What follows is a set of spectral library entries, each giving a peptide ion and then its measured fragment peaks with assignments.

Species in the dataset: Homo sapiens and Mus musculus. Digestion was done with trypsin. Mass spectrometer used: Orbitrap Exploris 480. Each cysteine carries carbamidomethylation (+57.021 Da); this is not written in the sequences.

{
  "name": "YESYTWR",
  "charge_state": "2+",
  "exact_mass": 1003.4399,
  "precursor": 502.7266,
  "msms": {"120.081": 5,"129.102": 12,"130.086": 6,"136.075": [100, "immonium Y"],"147.113": 15,"158.092": [4, "y1-NH3"],"159.091": [4, "immonium W"],"167.055": 4,"175.119": [21, "y1"],"202.086": 5,"215.139": 4,"223.107": 3,"243.134": 7,"244.092": 19,"260.196": 16,"265.118": [27, "a2"],"288.134": [4, "internal TW"],"293.113": [7, "b2"],"299.061": 10,"327.146": 2,"329.181": 4,"337.150": 4,"344.171": [5, "y2-NH3"],"344.976": 3,"355.161": 4,"357.177": 2,"359.027": 2,"361.198": [3, "y2"],"387.271": 3,"415.036": 3,"427.209": 1,"445.219": [3, "y3-NH3"],"462.245": [6, "y3"],"474.233": 2,"484.315": 4,"485.272": 2,"559.319": 1,"599.351": 5,"625.309": [6, "y4"],"668.314": 1,"694.330": [2, "y5-H2O"],"695.320": [1, "y5-NH3"],"712.341": [42, "y5"],"727.408": 1,"823.372": [6, "y6-H2O"],"841.381": [17, "y6"]}
}
Confidence in the match: 0.99

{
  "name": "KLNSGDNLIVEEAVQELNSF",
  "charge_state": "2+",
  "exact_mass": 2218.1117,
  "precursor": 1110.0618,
  "msms": {"120.080": [99, "immonium F"],"129.102": 42,"136.075": 57,"159.091": 44,"171.112": 24,"175.118": 50,"199.180": 38,"201.123": 24,"202.082": 30,"226.556": 39,"227.175": 52,"228.134": 74,"243.133": 46,"253.118": [29, "y2"],"255.170": 44,"258.107": 71,"284.196": 52,"304.127": 18,"314.171": 23,"333.192": 34,"340.260": 18,"349.148": [26, "y3-H2O"],"350.133": [22, "y3-NH3"],"357.177": [38, "internal VQE"],"358.161": [22, "internal VEE"],"368.254": 92,"371.192": [27, "internal QEL"],"428.212": [18, "internal EAVQ"],"429.199": [19, "internal VEEA"],"444.315": 23,"447.152": 29,"478.262": 20,"489.280": 18,"497.297": 92,"568.332": 100,"592.320": [24, "b11++"],"615.308": [19, "b6"],"656.840": [26, "b12++"],"657.340": [34, "b12++ isotope"],"692.355": [30, "b13++"],"699.371": 26,"717.363": 30,"729.354": [22, "b7"],"765.344": 24,"842.432": [58, "b8"],"864.431": 77,"935.469": 80,"943.437": 19,"955.518": [95, "b9"],"1034.532": 44,"1044.563": 32,"1054.585": [71, "b10"],"1112.625": 25,"1159.582": 19,"1163.579": 48,"1183.623": [26, "b11"],"1184.631": [26, "b11 isotope"],"1243.698": 19,"1312.674": [22, "b12"],"1383.703": [40, "b13"],"1482.786": [21, "b14"],"1483.781": [35, "b14 isotope"],"1520.729": 34,"1651.774": 21}
}
Confidence in the match: 0.99

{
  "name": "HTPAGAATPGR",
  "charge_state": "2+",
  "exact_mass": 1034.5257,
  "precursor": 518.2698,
  "msms": {"129.102": 19,"130.086": 4,"149.045": 10,"155.082": [4, "internal PG"],"166.097": 19,"167.055": 15,"175.119": [20, "y1"],"193.109": 6,"194.092": 6,"195.087": 21,"209.092": 4,"211.119": [19, "a2"],"221.084": 4,"221.103": [5, "b2-H2O"],"226.119": [4, "internal PAG"],"226.562": 4,"239.096": 7,"239.114": [60, "b2"],"281.051": 15,"299.062": 53,"312.167": [8, "y3-NH3"],"326.966": 2,"329.193": [4, "y3"],"332.228": 2,"337.154": 2,"344.976": 14,"359.028": 5,"368.193": [5, "internal PAGAA"],"399.219": [3, "y9++"],"413.216": [2, "y4-NH3"],"415.037": 10,"430.244": [3, "y4"],"451.230": 4,"469.240": [4, "internal PAGAAT"],"485.721": 4,"501.278": [4, "y5"],"509.265": [29, "prec-H2O++"],"572.316": [3, "y6"],"629.338": [11, "y7"],"700.374": [12, "y8"],"753.399": 7,"779.416": [4, "y9-H2O"],"780.411": 5,"797.426": [100, "y9"],"854.453": 2,"898.475": [7, "y10"],"908.456": 13}
}
Confidence in the match: 0.99